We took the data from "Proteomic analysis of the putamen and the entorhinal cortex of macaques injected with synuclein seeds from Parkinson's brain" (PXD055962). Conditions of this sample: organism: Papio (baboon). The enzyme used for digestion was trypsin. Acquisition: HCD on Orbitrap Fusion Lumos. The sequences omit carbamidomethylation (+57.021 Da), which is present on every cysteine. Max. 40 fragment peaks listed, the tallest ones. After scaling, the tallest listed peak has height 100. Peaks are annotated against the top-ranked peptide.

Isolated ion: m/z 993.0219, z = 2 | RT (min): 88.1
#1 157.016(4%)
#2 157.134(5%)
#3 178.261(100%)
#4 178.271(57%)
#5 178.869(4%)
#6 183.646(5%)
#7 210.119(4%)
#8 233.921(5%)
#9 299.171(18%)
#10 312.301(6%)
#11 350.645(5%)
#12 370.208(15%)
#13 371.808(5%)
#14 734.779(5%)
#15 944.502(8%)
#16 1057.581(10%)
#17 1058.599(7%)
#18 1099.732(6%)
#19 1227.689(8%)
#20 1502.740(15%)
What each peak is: a(2)+ at 157.134, b(3)+ at 299.171, b(4)+ at 370.208, y(8)+ at 944.502, y(9)+ at 1057.581, y(11)+ at 1227.689, y(13)+ at 1502.740
Peptide call: ALNALCDGLIEELNQALK (90%)
Formula: C85H145N23O29S
Intensity explained: 27%
Bonds covered: 6 of 17
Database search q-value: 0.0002
Source protein: Enoyl-CoA hydratase, mitochondrial (ECHS1, A0A096NSZ6)
Residues: 18-35
Measured neutral mass: 1984.029 Da